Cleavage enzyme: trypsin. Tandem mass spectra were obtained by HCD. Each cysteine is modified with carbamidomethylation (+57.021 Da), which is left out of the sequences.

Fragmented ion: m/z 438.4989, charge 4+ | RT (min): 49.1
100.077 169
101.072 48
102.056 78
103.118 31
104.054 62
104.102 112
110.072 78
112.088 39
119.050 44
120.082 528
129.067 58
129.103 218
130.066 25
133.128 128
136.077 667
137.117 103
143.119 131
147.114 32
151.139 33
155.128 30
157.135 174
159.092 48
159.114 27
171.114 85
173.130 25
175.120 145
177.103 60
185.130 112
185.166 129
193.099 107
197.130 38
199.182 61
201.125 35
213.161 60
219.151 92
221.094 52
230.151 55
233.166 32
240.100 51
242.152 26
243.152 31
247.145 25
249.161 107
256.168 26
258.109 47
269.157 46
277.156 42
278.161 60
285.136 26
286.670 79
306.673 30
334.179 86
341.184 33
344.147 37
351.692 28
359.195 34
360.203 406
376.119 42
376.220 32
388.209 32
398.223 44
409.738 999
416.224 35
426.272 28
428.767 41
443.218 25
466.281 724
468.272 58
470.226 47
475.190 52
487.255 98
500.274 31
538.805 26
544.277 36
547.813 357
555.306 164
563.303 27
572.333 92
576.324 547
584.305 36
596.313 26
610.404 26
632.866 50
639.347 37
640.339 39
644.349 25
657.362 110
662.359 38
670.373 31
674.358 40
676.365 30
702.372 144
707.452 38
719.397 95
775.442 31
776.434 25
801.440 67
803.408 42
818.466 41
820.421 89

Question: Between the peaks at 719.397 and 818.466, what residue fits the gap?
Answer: A residue mass of 99.068, that of valine (V), matches the observed gap of 99.069.

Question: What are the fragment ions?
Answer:
m/z 101.072: imm Q
m/z 102.056: imm E
m/z 112.088: imm R-NH3
m/z 120.082: imm F
m/z 136.077: imm Y
m/z 143.119: int LG-CO
m/z 171.114: int LG
m/z 175.120: y1
m/z 185.166: int IV-CO
m/z 193.099: int GY-CO
m/z 213.161: int IV
m/z 219.151: int VF-CO
m/z 221.094: int GY
m/z 230.151: b2
m/z 240.100: int EQ-H2O
m/z 242.152: int QL
m/z 243.152: y4(2+)
m/z 247.145: int VF
m/z 249.161: int YI-CO
m/z 258.109: int EQ
m/z 277.156: int YI
m/z 286.670: y5(2+)
m/z 334.179: int LGY
m/z 341.184: b3-H2O
m/z 351.692: y6-NH3(2+)
m/z 359.195: b3
m/z 360.203: y6(2+)
m/z 409.738: y7(2+)
m/z 466.281: y8(2+)
m/z 468.272: y4-NH3
m/z 470.226: b4-NH3
m/z 487.255: b4
m/z 538.805: y9-H2O(2+)
m/z 547.813: y9(2+)
m/z 555.306: y5-NH3
m/z 572.333: y5
m/z 576.324: y10(2+)
m/z 632.866: y11(2+)
m/z 639.347: b6-H2O
m/z 640.339: b6-NH3
m/z 657.362: b6
m/z 662.359: b12(2+)
m/z 702.372: y6-NH3
m/z 719.397: y6
m/z 801.440: y7-NH3
m/z 818.466: y7
m/z 820.421: b7

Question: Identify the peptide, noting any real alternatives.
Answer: TKEQLGYIVFSGPRR (prob. 0.99)

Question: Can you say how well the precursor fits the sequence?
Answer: With a calculated m/z of 438.4954, the error comes to +7.9 ppm.

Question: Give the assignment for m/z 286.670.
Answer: The peak at m/z 286.670 is the ion y5(2+), which here means the last 5 residues (SGPRR), charge 2+.

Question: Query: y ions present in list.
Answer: y1, y4, y5, y6, y7, y8, y9, y10 and y11.